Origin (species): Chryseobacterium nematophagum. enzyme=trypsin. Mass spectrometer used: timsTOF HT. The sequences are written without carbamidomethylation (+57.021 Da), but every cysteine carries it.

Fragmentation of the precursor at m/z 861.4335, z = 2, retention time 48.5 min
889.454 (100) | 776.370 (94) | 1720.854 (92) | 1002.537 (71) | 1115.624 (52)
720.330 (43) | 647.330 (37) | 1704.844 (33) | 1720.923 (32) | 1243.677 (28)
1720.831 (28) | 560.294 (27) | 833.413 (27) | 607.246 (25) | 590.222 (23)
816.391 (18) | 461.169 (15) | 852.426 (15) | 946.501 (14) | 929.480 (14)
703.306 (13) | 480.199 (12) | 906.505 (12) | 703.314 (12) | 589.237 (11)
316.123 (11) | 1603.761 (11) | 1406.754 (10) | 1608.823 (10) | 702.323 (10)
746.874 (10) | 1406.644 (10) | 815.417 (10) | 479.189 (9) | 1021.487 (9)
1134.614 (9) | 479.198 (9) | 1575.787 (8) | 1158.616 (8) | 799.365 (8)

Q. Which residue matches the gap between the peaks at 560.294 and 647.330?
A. Gap: 87.036 | Match: serine (S) | Residue mass: 87.032

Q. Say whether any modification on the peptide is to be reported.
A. No, there is none to report.

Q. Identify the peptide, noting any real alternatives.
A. NSNYQLLLESAQWR (0.99)

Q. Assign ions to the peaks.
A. 560.294 (y(4)), 647.330 (y(5)), 776.370 (y(6)), 889.454 (y(7)), 1002.537 (y(8)), 1115.624 (y(9)), 1243.677 (y(10)), 1406.754 (y(11)), 316.123 (b(3)), 479.189 (b(4)), 607.246 (b(5)), 720.330 (b(6)), 833.413 (b(7)), 946.501 (b(8)), 589.237 (b(5)-H2O), 590.222 (b(5)-NH3), 702.323 (b(6)-H2O), 703.306 (b(6)-NH3), 815.417 (b(7)-H2O), 816.391 (b(7)-NH3), 929.480 (b(8)-NH3), 852.426 (prec-H2O++)

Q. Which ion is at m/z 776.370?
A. m/z 776.370 = y(6); the last 6 residues (ESAQWR), charge 1+.

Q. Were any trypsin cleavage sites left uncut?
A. It has none.

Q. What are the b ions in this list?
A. b3, b4, b5, b6, b7 and b8.

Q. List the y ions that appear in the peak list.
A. y4, y5, y6, y7, y8, y9, y10 and y11.